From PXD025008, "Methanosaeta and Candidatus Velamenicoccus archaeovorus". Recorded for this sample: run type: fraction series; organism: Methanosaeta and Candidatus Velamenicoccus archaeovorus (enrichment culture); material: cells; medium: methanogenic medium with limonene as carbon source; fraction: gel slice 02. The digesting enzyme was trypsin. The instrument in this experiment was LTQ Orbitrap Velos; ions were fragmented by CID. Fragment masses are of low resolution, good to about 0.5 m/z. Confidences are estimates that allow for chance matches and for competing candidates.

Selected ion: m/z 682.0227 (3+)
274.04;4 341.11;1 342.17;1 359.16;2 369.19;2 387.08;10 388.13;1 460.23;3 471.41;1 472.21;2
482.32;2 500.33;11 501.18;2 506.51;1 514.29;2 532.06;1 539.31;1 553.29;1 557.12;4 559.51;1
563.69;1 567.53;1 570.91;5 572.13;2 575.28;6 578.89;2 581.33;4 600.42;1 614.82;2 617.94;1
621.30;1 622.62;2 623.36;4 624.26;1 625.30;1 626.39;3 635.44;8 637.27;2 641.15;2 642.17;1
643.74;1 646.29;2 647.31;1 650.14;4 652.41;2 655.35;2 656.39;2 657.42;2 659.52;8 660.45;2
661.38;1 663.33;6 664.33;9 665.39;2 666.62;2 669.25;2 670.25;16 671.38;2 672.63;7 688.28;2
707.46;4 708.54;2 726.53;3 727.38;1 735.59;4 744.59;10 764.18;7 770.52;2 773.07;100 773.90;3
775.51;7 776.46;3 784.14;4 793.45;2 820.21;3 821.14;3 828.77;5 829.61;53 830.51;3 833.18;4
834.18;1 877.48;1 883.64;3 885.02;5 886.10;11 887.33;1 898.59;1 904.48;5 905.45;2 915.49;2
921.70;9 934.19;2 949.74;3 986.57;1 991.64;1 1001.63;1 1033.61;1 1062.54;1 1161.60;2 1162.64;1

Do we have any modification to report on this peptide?
Nope.

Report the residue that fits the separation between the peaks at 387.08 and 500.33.
Taking the difference yields 113.25, in agreement with leucine or isoleucine (L/I), residue mass 113.08.

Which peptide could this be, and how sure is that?
1. SDALIGLGRQEESLDAIEK	99%

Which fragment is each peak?
274.04 -> b3+, 387.08 -> b4+, 388.13 -> b4+ 13C, 460.23 -> y4+, 482.32 -> b5-H2O+, 500.33 -> b5+, 501.18 -> b5+ 13C, 570.91 -> b11++, 575.28 -> y5+, 581.33 -> y10++, 635.44 -> b12++, 652.41 -> b7-H2O+, 659.52 -> y11++, 688.28 -> y6+, 744.59 -> y13++, 773.07 -> y14++, 775.51 -> y7+, 776.46 -> y7+ 13C, 829.61 -> y15++, 883.64 -> b9+, 885.02 -> b17++, 886.10 -> y16++, 904.48 -> y8+, 905.45 -> y8+ 13C, 921.70 -> y17++

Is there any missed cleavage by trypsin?
Count: 1. Location: after R9.

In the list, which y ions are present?
y4, y5, y6, y7, y8, y10, y11, y13, y14, y15, y16 and y17.

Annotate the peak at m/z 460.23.
The peak at m/z 460.23 is the ion y4+, which here means the last 4 residues (AIEK), charge 1+.